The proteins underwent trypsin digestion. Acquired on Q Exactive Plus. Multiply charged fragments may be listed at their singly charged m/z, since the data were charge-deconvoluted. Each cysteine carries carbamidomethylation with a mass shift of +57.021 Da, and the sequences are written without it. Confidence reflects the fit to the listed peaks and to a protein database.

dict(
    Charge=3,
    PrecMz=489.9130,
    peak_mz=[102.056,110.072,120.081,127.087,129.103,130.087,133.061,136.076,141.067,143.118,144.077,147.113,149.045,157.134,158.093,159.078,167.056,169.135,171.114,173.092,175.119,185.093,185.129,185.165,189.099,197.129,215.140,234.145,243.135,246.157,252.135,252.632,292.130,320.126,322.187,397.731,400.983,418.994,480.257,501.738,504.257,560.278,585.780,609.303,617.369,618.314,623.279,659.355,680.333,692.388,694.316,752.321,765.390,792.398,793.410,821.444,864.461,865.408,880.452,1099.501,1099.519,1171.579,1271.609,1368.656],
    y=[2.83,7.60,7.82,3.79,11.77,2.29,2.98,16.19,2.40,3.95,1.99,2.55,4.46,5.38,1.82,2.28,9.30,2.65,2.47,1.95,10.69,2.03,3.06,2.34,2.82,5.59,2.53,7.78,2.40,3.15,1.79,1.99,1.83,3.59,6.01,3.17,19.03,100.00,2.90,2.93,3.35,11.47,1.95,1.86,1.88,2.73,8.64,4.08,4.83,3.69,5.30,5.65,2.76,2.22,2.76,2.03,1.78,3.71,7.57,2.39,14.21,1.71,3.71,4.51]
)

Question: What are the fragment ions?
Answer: y1 +K 147.113 | y2 +S 234.145 | y7 752.321 | y8 +L 865.408 | y9(2+) +H 501.738 | y10 +P 1099.519 | y11(2+) +A 585.780 | y12 +T 1271.609 | y13 +P 1368.656 | b2 +VP 197.129 | b11(2+) 560.278 | y1-H2O 129.103 | y1-NH3 130.087 | a2 169.135 | immonium H 110.072

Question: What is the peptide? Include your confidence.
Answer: VPTAPHLSCVGDSK
Match confidence: 99%